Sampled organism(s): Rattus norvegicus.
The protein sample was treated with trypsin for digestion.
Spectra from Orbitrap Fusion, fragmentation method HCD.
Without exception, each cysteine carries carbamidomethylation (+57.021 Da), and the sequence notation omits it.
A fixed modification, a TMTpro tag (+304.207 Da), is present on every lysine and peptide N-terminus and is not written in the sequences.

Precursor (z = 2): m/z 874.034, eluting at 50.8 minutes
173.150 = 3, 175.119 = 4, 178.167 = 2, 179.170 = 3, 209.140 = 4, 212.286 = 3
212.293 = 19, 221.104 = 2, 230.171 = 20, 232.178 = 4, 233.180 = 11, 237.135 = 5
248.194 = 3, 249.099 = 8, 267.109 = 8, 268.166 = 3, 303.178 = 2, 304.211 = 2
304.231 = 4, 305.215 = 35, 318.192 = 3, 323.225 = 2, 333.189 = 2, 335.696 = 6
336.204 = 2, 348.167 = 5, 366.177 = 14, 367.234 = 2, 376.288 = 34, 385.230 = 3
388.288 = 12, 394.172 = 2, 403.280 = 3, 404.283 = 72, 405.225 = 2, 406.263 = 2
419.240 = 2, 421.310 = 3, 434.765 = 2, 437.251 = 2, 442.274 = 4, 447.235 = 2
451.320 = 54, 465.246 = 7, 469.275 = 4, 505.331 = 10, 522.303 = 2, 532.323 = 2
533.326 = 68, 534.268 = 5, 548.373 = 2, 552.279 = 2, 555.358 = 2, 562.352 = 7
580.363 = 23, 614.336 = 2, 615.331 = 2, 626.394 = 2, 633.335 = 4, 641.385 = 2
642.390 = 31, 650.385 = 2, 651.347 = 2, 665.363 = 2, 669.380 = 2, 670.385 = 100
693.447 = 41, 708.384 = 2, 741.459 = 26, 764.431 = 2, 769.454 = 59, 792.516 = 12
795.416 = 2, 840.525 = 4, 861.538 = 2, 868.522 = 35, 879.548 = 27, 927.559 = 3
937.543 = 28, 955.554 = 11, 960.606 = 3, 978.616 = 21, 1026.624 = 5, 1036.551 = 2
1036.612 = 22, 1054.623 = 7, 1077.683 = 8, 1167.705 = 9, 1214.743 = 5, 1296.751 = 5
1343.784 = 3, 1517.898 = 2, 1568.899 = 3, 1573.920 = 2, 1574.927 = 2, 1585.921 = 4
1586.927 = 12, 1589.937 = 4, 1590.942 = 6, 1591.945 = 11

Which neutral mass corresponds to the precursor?
Applying (m/z − 1.00728) × 2 yields 1746.053 Da.

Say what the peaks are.
451.320 y1 +K
580.363 y2 +E
693.447 y3 +L
792.516 y4 +V
879.548 y5 +S
978.616 y6 +V
1077.683 y7 +V
1214.743 y8 +H
1343.784 y9 +E
404.283 b1 +V
533.326 b2 +E
670.385 b3 +H
769.454 b4 +V
868.522 b5 +V
434.765 b5²⁺
955.554 b6 +S
1054.623 b7 +V
1167.705 b8 +L
1296.751 b9 +E
562.352 y2-H2O
861.538 y5-H2O
960.606 y6-H2O
937.543 b6-H2O
469.275 b6-H2O²⁺
1036.612 b7-H2O
376.288 a1
505.331 a2
642.390 a3
741.459 a4
840.525 a5
927.559 a6
1026.624 a7
209.140 int. HV-CO
237.135 int. HV
249.099 int. EH-H2O
267.109 int. EH
336.204 int. HVV
348.167 int. EHV-H2O
366.177 int. EHV
465.246 int. EHVV
305.215 whole tag

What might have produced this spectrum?
VEHVVSVLEK
Conf.: almost certain, 99%

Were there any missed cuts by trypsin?
None present.

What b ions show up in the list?
b1, b2, b3, b4, b5, b6, b7, b8 and b9.

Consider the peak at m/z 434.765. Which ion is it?
The peak at m/z 434.765 is assigned to b5²⁺, which represents the first 5 residues (VEHVV), charge 2+.

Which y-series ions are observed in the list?
y1, y2, y3, y4, y5, y6, y7, y8 and y9.